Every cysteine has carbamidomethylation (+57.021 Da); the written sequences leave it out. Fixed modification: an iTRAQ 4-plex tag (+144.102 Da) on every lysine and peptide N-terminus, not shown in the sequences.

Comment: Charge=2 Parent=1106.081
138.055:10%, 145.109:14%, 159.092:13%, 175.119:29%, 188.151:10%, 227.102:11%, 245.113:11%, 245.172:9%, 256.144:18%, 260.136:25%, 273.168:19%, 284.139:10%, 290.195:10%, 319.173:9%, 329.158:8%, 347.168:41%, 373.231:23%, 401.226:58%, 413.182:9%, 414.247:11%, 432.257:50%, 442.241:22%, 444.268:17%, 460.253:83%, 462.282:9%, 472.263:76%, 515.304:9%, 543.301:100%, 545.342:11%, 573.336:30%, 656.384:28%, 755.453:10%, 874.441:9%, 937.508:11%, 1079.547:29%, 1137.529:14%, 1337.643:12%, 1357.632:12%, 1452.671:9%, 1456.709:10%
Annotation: 175.12 is y1 | 1079.55 is y9 | 1357.63 is y11 | 1456.71 is y12 | 273.17 is b2 | 401.23 is b3 | 472.26 is b4 | 543.30 is b5 | 656.38 is b6 | 755.45 is b7 | 245.17 is a2 | 373.23 is a3 | 444.27 is a4 | 515.30 is a5 | 145.11 is intact tag
Rank 1: GAQAAIVVYDITNQETFAR - 0.99
PTMs: only the fixed ones
Formula: C95[13C]3H155N26[15N]O31
Matched intensity: 49%
Bonds covered: 9 of 18
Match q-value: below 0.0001
Organism: Mus musculus
Residues whose order the peaks leave open: G1-A2, Y9-D10, I11-A18

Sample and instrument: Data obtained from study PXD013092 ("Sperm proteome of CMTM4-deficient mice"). The sample comes from Mus musculus. Protease used: trypsin. The experiment used Q Exactive as its mass spectrometer.